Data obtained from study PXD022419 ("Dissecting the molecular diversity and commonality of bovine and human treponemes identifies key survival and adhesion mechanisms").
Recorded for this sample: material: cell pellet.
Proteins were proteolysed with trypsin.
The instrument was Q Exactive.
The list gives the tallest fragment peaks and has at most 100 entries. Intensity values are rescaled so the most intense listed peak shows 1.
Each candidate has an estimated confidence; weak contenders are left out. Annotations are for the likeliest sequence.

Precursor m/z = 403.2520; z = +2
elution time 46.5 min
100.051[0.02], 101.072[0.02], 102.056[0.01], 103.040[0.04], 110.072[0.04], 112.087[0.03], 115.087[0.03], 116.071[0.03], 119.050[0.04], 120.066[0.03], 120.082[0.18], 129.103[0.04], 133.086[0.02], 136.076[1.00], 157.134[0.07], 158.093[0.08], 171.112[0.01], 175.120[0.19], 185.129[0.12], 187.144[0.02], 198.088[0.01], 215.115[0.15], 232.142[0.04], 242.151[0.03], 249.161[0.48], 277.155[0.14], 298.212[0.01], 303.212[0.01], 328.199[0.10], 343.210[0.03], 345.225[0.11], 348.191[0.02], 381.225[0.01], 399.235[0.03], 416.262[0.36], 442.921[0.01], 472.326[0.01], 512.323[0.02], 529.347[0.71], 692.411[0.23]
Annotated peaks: 175.120 = y1, 232.142 = y2, 345.225 = y3, 416.262 = y4, 529.347 = y5, 692.411 = y6, 277.155 = b2, 158.093 = y1-NH3, 215.115 = y2-NH3, 328.199 = y3-NH3, 399.235 = y4-NH3, 512.323 = y5-NH3, 249.161 = a2, 157.134 = int(LA-CO), 171.112 = int(LG), 185.129 = int(LA), 242.151 = int(ALG), 298.212 = int(LAL), 348.191 = int(YLA), 112.087 = R-NH3 immonium, 136.076 = Y immonium
Possible peptides:
* LYLALGR	99%
Mods: none
Molecular formula: C38H64N10O9
Error: +4.6 ppm
Explained intensity: 86%
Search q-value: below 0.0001
Order not shown by the fragments: none